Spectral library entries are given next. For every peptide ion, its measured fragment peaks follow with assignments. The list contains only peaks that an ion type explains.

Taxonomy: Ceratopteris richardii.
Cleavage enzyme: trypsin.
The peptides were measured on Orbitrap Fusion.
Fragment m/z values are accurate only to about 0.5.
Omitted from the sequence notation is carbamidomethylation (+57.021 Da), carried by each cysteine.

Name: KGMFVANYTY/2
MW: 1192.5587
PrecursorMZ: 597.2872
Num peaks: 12
182.0 14 y1
283.1 16 y2
506.8 55 b9(2+)
560.1 13 y4
563.3 22 b5
588.1 89 precursor-18(2+)
634.3 14 b6
748.3 13 b7
911.4 40 b8
912.4 27 b8+i
1012.4 100 b9
1013.5 48 b9+i
Confidence: 99%